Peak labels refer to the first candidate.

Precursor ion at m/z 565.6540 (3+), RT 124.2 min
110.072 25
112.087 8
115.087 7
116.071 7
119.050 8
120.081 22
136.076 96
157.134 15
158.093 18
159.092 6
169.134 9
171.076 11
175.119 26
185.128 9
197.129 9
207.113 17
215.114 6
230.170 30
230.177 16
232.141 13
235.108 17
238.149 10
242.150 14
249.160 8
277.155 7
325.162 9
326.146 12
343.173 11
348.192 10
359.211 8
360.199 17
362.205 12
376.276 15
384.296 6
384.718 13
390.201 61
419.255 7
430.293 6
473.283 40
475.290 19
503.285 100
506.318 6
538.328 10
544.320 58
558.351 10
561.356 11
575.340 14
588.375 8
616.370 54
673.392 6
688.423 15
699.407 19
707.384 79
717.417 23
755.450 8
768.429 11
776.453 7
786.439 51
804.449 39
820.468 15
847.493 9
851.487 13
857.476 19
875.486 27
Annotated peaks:
175.119,y1
232.141,y2
360.199,y3
473.283,y4
544.320,y5
707.384,y6
820.468,y7
390.201,b1
503.285,b2
616.370,b3
717.417,b4
804.449,b5
875.486,b6
158.093,y1-17
215.114,y2-17
343.173,y3-17
699.407,b4-18
786.439,b5-18
857.476,b6-18
362.205,a1
475.290,a2
588.375,a3
776.453,a5
847.493,a6
157.134,AI-28 internal
185.128,AI internal
207.113,YA-28 internal
235.108,YA internal
242.150,LQ internal
249.160,IY-28 internal
277.155,IY internal
348.192,AIY internal
112.087,Imm-R-17
136.076,Imm-Y
230.170,intact tag
Possible sequences:
* (+229.16)-C(+57.02)LLTSAIYALQGR, very strong, 99%
Mods: a TMT 6/10/11-plex tag on the N-terminus and carbamidomethylation on C1; Elemental formula: C72[13C]4H128N19[15N]O21S; Monoisotopic mass: 1693.9388 Da; Explained intensity: 76%; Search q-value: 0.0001; Organism: Homo sapiens; Residues whose order the peaks leave open: none

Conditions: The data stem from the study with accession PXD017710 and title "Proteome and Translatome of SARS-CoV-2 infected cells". The biological material was derived from Homo sapiens. Sample conditions: run type: fraction series; material: cells; fraction: 8. Enzyme: trypsin. Spectra from Q Exactive HF, fragmentation method HCD.